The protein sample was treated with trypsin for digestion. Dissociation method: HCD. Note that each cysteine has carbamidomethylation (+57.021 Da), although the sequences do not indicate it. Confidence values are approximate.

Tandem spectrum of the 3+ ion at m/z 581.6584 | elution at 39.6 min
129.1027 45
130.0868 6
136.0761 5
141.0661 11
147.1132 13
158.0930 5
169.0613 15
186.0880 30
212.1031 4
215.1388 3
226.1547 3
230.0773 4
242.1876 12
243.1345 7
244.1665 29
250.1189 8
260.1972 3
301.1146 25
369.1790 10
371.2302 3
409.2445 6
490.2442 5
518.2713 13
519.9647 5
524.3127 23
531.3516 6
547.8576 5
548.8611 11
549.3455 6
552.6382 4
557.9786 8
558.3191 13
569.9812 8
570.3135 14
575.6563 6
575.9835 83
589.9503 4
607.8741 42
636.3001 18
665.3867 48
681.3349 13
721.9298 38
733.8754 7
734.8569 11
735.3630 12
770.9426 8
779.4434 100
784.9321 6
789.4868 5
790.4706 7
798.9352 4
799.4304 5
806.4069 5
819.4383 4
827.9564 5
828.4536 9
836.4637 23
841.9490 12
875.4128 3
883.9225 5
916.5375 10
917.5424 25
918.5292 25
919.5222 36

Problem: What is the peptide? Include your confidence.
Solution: ANDLDVRWNKGTILK
Estimated confidence: 0.99
Close rivals: none found

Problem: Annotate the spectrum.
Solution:
y1-H2O	129.1027
y1-NH3	130.0868
y1	147.1132
a2	158.0930
b2-NH3	169.0613
b2	186.0880
int TI	215.1388
int ND	230.0773
y2-H2O	242.1876
y2	260.1972
b3	301.1146
y13 3+	519.9647
y5	531.3516
y14 3+	557.9786
prec-H2O 3+	575.6563
prec-NH3 3+	575.9835
y10 2+	607.8741
y11 2+	665.3867
y12 2+	721.9298
b13-NH3 2+	733.8754
y13 2+	779.4434
b14 2+	798.9352
b14 2+ M+1	799.4304
y14-NH3 2+	827.9564
y14-NH3 2+ M+1	828.4536
y14 2+	836.4637